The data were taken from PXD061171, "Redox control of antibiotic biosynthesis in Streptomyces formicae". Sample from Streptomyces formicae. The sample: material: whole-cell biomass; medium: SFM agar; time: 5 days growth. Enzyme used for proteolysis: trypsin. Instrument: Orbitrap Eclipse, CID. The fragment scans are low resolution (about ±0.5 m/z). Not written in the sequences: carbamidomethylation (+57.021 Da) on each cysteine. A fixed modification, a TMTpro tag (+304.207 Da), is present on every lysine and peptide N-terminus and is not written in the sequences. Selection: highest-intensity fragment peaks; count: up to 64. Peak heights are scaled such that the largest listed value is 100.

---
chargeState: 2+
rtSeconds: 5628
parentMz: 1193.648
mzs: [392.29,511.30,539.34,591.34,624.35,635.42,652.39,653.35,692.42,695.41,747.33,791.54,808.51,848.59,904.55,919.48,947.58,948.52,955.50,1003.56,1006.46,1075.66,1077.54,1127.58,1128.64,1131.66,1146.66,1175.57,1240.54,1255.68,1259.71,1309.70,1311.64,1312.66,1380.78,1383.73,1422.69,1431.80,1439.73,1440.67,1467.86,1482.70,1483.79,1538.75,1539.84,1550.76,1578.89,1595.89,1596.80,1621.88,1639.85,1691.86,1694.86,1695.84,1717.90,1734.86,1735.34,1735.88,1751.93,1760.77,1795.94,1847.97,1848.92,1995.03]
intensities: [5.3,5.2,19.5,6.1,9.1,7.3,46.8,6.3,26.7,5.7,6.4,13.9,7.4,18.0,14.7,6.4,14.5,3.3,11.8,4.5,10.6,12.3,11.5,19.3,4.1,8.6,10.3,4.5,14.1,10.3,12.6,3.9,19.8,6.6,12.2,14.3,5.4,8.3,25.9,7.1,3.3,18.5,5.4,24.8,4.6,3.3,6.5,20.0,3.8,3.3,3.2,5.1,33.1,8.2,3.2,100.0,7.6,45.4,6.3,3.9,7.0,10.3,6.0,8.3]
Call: SFLPVVQAYASTAGVSVETR - confident
Matched intensity: 59%
Cleavages seen: 12 of 19
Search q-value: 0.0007
Protein's organism: Streptomyces formicae
Measured neutral mass: 2385.281 Da
Peptide ends: one end was not made by the enzyme
Labelled peaks:
  591.34 y5
  747.33 y7
  919.48 y9
  1006.46 y10
  1077.54 y11
  1240.54 y12
  1311.64 y13
  1439.73 y14
  1538.75 y15
  1734.86 y17
  1847.97 y18
  1995.03 y19
  392.29 b1
  539.34 b2
  652.39 b3
  848.59 b5
  947.58 b6
  1075.66 b7
  1146.66 b8
  1309.70 b9
  1380.78 b10
  1467.86 b11
  1639.85 b13
  1795.94 b15
  1422.69 y14-NH3
  1717.90 y17-NH3
  635.42 b3-NH3
  1550.76 b12-H2O
  1621.88 b13-H2O
  511.30 a2
  624.35 a3
  653.35 b3 isotope
  948.52 b6 isotope
  1312.66 y13 isotope
  1440.67 y14 isotope
  1539.84 y15 isotope
  1848.92 y18 isotope